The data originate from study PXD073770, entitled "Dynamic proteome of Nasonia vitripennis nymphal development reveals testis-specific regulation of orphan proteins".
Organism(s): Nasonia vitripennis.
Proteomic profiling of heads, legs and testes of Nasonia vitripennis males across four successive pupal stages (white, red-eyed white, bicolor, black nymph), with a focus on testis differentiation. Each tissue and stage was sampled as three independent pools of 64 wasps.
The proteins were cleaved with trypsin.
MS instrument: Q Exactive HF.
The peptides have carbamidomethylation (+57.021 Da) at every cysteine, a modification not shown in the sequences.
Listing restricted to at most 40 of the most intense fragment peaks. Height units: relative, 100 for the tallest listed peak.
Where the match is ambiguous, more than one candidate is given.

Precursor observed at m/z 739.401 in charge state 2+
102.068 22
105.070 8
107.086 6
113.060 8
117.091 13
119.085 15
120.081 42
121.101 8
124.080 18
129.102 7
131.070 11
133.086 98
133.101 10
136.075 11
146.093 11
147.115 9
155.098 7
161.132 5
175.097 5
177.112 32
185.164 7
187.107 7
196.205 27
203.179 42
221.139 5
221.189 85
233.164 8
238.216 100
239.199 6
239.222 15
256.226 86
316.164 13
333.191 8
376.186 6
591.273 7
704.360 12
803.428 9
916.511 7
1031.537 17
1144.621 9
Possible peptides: {"VSFLDLVLEEWK": "99%"}
Bond coverage: 9 of 11 | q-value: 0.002 | Protein's organism: Nasonia vitripennis
Annotation:
y1: 147.115
y2: 333.191
y4: 591.273
y5: 704.360
y6: 803.428
y7: 916.511
y8: 1031.537
y9: 1144.621
b2: 187.107
y1-H2O: 129.102
b3-H2O: 316.164
imm. F: 120.081